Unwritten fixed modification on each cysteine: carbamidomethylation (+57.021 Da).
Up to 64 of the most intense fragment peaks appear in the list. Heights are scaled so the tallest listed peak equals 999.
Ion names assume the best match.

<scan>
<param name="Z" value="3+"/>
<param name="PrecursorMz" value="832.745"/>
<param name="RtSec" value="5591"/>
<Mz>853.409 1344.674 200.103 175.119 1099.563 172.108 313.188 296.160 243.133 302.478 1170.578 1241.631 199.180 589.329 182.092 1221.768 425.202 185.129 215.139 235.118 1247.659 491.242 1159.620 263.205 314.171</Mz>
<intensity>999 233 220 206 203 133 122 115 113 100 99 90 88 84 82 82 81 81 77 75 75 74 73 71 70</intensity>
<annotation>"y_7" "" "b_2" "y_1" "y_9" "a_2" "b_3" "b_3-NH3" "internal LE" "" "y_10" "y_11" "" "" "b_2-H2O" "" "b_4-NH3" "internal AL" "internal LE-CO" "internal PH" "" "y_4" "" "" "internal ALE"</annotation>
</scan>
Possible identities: {"QALEAAGVEASDLAAFVPHQANMR": "90%"}
Bond coverage: 8 of 23; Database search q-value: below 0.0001; Precursor neutral mass: 2495.213 Da

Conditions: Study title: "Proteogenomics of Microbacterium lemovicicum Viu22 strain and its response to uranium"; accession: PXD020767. Derived from Microbacterium sp. LEw-1055. Sample conditions: strain: Viu22. Peptides were generated by digestion with trypsin. What were the spectra measured on? Q Exactive HF.